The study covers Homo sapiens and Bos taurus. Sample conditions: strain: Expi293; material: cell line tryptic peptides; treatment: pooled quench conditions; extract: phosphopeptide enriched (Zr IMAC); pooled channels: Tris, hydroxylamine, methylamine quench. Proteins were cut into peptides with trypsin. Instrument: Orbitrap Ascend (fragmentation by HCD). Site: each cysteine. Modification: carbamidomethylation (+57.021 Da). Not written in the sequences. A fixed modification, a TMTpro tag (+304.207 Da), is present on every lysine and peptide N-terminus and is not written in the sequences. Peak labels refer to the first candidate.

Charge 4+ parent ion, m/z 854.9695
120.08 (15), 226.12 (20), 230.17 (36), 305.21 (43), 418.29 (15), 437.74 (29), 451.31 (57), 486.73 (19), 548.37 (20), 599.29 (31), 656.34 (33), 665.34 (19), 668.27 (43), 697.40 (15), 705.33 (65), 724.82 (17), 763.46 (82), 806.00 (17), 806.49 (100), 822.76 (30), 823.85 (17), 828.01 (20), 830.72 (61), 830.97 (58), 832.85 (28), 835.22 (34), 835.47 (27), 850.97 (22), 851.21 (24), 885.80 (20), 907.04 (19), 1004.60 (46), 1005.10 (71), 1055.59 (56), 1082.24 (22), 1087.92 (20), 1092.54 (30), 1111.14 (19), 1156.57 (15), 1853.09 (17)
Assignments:
451.31 y1 +K
763.46 y4 +PQS
1004.60 y13(2+)
418.29 b1 +I
486.73 b5(2+)
599.29 b7(2+) +PQ
705.33 b9(2+) +PD
437.74 b5-H3PO4(2+)
656.34 b9-H3PO4(2+)
120.08 imm(F)
305.21 intact tag
1005.10 y13(2+) M+1
Assignment: IACRS[Phospho]PQPDPVGTPTIFKPQSK
Estimated probability: 0.90
Mods: phosphorylation on S5; Elemental formula: C131[13C]21H250N33[15N]6O44PS; Theoretical neutral mass: 3415.8509 Da; Precursor mass error: -0.6 ppm; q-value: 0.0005; Source protein: Proliferation marker protein Ki-67 (MKI67, P46013); Organism: Homo sapiens; Observed mass: 3415.849 Da